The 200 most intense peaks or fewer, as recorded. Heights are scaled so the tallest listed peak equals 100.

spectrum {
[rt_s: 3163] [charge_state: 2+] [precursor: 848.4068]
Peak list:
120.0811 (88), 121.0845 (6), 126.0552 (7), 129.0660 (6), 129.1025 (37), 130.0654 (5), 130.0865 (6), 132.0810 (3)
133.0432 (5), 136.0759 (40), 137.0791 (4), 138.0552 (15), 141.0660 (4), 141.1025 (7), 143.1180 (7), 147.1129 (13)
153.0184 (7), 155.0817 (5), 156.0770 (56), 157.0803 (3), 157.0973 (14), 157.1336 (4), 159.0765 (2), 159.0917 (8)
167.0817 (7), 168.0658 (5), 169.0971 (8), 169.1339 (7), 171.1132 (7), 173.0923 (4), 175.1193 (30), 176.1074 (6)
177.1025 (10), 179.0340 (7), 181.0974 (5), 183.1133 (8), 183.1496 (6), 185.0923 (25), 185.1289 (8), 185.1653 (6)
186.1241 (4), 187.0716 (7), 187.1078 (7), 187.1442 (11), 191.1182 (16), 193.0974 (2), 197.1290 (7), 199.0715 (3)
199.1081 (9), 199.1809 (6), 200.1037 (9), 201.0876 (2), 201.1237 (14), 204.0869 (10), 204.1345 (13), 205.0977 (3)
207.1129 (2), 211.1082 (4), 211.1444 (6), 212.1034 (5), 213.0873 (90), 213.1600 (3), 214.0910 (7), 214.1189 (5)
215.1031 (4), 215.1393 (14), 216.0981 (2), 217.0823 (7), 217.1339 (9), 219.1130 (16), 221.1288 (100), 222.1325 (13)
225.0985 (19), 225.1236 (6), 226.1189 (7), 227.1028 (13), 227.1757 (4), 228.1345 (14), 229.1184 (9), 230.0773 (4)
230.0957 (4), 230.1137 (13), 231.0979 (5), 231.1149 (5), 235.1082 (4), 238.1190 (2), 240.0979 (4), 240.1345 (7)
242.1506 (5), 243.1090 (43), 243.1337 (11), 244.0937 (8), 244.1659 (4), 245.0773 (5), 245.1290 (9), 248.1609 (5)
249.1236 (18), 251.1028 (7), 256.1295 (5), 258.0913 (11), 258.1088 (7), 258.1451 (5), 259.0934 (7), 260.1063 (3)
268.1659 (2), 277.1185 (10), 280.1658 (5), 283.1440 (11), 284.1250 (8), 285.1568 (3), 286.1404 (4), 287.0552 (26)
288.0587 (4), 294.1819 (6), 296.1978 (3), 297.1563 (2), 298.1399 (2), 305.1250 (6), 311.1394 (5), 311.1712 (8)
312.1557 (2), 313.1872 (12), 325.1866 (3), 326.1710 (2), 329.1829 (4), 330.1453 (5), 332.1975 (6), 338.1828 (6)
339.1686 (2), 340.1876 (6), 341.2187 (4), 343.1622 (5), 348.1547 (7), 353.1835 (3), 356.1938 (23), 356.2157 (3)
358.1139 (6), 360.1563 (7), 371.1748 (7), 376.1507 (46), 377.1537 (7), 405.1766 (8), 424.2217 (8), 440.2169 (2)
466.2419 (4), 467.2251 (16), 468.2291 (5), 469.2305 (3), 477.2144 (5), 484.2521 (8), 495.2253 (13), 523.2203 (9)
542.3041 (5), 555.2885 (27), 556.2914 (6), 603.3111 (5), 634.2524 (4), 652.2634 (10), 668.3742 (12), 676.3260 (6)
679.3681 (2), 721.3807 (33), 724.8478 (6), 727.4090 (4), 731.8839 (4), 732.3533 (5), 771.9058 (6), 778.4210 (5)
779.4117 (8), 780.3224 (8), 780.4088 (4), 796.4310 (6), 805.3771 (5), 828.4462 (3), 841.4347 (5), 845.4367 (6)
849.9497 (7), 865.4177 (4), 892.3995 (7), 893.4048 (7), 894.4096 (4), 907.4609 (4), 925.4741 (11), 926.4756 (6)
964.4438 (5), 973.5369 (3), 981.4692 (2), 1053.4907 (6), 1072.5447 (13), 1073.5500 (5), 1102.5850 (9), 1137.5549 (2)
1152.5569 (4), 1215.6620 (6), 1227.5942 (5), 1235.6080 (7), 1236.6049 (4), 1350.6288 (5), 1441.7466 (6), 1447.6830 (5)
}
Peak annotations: a(2) 221.1288, imm(F) 120.0811, y(1) 156.0770, internal PDY 376.1507, y(2) 243.1090, imm(Y) 136.0759, y(5) 555.2885, y(3) 356.1938, y(2)-H2O 225.0985, b(2) 249.1236, y(4)-NH3 467.2251, y(9) 1072.5447, a(2) 13C 222.1325, y(6) 668.3742, internal QLA 313.1872, y(8) 925.4741, internal PDYFE 652.2634, internal FPDY 523.2203, internal PDYFEQ 780.3224, y(4) 484.2521, internal FEQ 405.1766, y(7)-NH3 779.4117, internal QLS-H2O 311.1712, y(10) 1235.6080, internal FPD 360.1563, internal PDY 13C 377.1537, y(5) 13C 556.2914, y(8) 13C 926.4756, imm(F) 13C 121.0845, y(7) 796.4310, y(3)-H2O 338.1828, y(9) 13C 1073.5500, y(12) 1447.6830, y(7)-H2O 778.4210, y(4)-NH3 13C 468.2291, y(11) 1350.6288, internal QLS 329.1829, y(10) 13C 1236.6049, imm(Y) 13C 137.0791, y(4)-H2O 466.2419, y(8)-H2O 907.4609, y(7)-NH3 13C 780.4088, y(1) 13C 157.0803, y(4)-NH3 13C2 469.2305
Peptide call: TFPDYFEQLAQLSH, 99%
Modifications: none
Chemical formula: C79H110N18O24
Calculated monoisotopic mass: 1694.7940 Da
Precursor mass error: +3.0 ppm
Intensity explained: 38%
Protein's organism: Vibrio anguillarum

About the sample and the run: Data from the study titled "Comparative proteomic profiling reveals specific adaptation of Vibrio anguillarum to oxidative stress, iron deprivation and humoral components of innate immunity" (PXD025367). Taxonomy: Vibrio anguillarum. The enzyme used for digestion was trypsin. Spectra were acquired by HCD fragmentation; the instrument was Q Exactive.